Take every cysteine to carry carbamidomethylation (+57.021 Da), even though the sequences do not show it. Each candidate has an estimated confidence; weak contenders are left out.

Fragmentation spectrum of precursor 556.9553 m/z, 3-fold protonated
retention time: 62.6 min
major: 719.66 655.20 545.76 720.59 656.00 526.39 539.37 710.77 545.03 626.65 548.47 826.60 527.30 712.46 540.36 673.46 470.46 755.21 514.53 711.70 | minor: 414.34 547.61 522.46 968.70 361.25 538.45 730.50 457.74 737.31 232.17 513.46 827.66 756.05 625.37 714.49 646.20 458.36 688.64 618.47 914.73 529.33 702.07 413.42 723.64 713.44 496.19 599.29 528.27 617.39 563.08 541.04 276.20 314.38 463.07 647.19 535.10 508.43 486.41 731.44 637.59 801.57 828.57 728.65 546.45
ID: CAEGQALLNSVLHTR
Estimated confidence: firm, 99%
Modifications: only the fixed ones
Formula: C69H117N23O23S
Share of listed intensity explained: 43%
Cleavages seen: 12 of 14
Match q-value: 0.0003
Source protein: Nesprin-1 (Syne1, Q6ZWR6)
Observed mass: 1667.844 Da
Explained peaks:
b2	232.17
y2	276.20
b3	361.25
y8(2+) or b9-H2O(2+)	470.46
y4-H2O	508.43
y4	526.39
b5-NH3	529.33
b5	546.45
b6-H2O	599.29
b6	617.39
y5	625.37
y11(2+)	626.65
y12(2+)	655.20
y6	712.46
y6+i	713.44
y13(2+)	719.66
b7	730.50
b7+i	731.44
y14(2+)	755.21
y7	826.60
y7+i	827.66

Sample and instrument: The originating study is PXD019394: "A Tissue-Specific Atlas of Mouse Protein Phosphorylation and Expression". Sample organism: Mus musculus. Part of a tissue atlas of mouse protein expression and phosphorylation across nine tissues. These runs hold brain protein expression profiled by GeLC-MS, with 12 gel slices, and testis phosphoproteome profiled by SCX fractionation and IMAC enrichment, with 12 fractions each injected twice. Sample conditions: run type: fraction series; material: brain; extract: whole proteome, in-gel tryptic digest; fraction: 1. Proteolysis was carried out with trypsin. For these measurements the instrument was LTQ Orbitrap and fragmentation was done by CID. Fragment masses are of low resolution, good to about 0.5 m/z.